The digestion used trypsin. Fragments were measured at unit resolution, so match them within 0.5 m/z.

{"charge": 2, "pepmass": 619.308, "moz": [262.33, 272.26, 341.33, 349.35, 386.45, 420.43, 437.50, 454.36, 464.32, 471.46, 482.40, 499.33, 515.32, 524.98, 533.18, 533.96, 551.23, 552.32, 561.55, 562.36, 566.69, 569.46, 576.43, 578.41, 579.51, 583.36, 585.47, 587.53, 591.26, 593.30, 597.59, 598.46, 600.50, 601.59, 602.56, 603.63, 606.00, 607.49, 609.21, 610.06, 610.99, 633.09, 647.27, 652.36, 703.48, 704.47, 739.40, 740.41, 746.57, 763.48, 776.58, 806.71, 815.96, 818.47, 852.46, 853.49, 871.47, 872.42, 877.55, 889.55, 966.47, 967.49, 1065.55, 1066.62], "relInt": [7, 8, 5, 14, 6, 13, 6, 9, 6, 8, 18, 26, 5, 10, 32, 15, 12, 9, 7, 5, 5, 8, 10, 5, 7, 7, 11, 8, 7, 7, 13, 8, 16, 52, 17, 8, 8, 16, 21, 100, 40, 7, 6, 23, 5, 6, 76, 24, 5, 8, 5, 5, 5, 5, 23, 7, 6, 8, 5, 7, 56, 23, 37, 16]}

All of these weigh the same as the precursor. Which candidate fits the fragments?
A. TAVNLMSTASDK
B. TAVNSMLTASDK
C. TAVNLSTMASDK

Answer: C (TAVNLSTMASDK). b and y ions matched: 13 for A, 11 for B and 15 for C.

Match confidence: very strong, 99%
Matched peaks: 262.33 (y2), 349.35 (y3), 551.23 (y5), 652.36 (y6), 739.40 (y7), 852.46 (y8), 966.47 (y9), 1065.55 (y10), 533.18 (y10²⁺), 272.26 (b3), 499.33 (b5), 818.47 (b8), 889.55 (b9), 482.40 (b5-NH3), 871.47 (b9-H2O), 872.42 (b9-NH3), 610.06 (parent-H2O²⁺), 740.41 (y7 iso1), 853.49 (y8 iso1), 967.49 (y9 iso1), 1066.62 (y10 iso1)